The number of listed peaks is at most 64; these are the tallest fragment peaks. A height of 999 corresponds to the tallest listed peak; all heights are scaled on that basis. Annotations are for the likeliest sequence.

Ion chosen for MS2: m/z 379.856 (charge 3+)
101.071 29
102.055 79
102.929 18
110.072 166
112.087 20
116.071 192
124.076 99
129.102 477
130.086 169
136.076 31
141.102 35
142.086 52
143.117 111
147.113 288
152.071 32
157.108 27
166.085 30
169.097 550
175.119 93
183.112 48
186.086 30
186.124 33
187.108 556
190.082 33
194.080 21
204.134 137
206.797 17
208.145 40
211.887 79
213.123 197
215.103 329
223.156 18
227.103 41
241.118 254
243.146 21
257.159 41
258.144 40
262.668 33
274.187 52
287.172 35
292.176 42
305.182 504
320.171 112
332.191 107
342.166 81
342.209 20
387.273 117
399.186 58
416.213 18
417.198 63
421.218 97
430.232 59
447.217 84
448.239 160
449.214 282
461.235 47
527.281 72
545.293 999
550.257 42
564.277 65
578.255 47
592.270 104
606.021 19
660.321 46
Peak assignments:
147.113 y1 +K
332.191 y3 +GQ
447.217 y4 +D
320.171 b2 +RY
449.214 b3 +E
578.255 b4 +E
129.102 y1-H2O
130.086 y1-NH3
257.159 y2-H2O
258.144 y2-NH3
292.176 a2
421.218 a3
550.257 a4
101.071 Q immonium
102.055 E immonium
112.087 R-NH3 immonium
136.076 Y immonium
Call: RYEEIDGQK (0.99)
Share of listed intensity explained: 26% | Bond coverage: 6 of 8 | Species: Bacillus subtilis

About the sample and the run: Sampled organism(s): Bacillus subtilis subsp. subtilis str. 168. Conditions of this sample: strain: 168. Digestion protease: trypsin. The data come from Q Exactive.